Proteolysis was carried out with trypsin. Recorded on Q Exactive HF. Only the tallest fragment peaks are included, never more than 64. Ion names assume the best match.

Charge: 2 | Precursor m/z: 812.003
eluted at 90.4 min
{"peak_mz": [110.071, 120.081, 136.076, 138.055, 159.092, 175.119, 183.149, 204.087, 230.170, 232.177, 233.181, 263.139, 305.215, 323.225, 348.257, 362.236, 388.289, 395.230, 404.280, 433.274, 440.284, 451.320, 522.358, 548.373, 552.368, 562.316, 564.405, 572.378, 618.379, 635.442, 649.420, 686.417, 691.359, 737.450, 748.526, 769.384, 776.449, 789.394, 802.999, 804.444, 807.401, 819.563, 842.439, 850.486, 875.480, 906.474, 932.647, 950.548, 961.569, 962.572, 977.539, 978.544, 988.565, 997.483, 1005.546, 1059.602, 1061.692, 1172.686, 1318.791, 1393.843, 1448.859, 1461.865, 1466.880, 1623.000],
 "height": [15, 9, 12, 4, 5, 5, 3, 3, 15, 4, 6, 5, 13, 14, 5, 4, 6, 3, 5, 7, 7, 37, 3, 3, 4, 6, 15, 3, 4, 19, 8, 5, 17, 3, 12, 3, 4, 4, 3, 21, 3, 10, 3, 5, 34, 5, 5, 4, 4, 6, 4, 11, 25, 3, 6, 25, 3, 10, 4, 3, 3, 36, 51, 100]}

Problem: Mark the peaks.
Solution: 451.32 = y(1)+, 564.41 = y(2)+, 635.44 = y(3)+, 748.53 = y(4)+, 819.56 = y(5)+, 932.65 = y(6)+, 1061.69 = y(7)+, 362.24 = b(1)+, 433.27 = b(2)+, 562.32 = b(3)+, 691.36 = b(4)+, 804.44 = b(5)+, 875.48 = b(6)+, 988.57 = b(7)+, 1059.60 = b(8)+, 1172.69 = b(9)+, 776.45 = a(5)+, 803.00 = precursor-H2O++, 1623.00 = precursor+, 305.22 = intact tag

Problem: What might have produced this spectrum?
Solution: (tmtpro)-GAEELALALK(tmtpro)
Confidence in the match: 0.99
Next best: none

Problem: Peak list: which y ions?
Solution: y1, y2, y3, y4, y5, y6 and y7.